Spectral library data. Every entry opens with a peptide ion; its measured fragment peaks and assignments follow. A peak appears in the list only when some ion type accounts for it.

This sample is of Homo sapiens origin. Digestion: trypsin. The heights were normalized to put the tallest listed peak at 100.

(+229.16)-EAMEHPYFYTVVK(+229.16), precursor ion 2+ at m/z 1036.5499
230.1701 38 cleaved tag
359.2121 21 b1
376.2749 35 y1
430.2516 36 b2
475.3467 21 y2
561.2892 45 b3
675.4633 35 y4
690.3352 100 b4
827.3943 34 b5
Probability correct: 99%

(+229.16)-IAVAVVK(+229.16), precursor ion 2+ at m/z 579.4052
143.1177 2 internal AV-CO
171.1129 4 internal AV
230.1702 100 cleaved tag
242.1494 6 internal AVA
270.1805 3 internal VAV
315.2594 34 a1
341.2187 5 internal AVAV
343.2542 40 b1
376.2759 38 y1
386.2967 5 a2
414.2916 48 b2
475.3443 32 y2
485.3670 6 a3
513.3597 30 b3
556.4022 2 y3-H2O
574.4127 20 y3
584.3965 39 b4
645.4504 30 y4
655.4727 4 a5
683.4656 28 b5
744.5164 15 y5
782.5349 11 b6
815.5556 30 y6
Probability correct: 95%